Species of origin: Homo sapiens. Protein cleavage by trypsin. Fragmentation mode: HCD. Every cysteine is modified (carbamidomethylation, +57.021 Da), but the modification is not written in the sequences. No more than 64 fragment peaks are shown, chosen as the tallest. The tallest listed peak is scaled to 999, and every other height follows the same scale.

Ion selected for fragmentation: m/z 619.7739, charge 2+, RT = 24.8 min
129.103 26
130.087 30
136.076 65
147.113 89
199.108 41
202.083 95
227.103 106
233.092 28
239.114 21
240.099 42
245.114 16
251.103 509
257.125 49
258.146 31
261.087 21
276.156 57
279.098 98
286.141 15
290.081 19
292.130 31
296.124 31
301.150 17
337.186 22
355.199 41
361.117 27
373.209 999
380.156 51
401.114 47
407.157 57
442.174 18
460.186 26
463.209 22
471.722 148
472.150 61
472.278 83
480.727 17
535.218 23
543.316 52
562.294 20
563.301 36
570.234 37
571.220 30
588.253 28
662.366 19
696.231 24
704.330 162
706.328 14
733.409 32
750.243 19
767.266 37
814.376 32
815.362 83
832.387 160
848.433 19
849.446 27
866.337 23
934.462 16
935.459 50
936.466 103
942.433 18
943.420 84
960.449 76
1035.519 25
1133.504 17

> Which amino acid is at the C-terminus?
K, that is, lysine.

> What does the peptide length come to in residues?
It contains 10 residues.

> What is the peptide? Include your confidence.
#1 DYQQ(+0.98)CAVPEK, very high

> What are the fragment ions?
147.113 -> y1, 276.156 -> y2, 373.209 -> y3, 472.278 -> y4, 543.316 -> y5, 832.387 -> y7, 960.449 -> y8, 480.727 -> y8(2+), 279.098 -> b2, 407.157 -> b3, 696.231 -> b5, 767.266 -> b6, 866.337 -> b7, 129.103 -> y1-18, 130.087 -> y1-17, 258.146 -> y2-18, 355.199 -> y3-18, 814.376 -> y7-18, 815.362 -> y7-17, 942.433 -> y8-18, 943.420 -> y8-17, 471.722 -> y8-18(2+), 261.087 -> b2-18, 750.243 -> b6-17, 251.103 -> a2, 199.108 -> internal-PE-28, 227.103 -> internal-PE, 290.081 -> internal-Q(+0.98)C, 292.130 -> internal-YQ, 361.117 -> internal-Q(+0.98)CA, 460.186 -> internal-Q(+0.98)CAV, 136.076 -> imm(Y)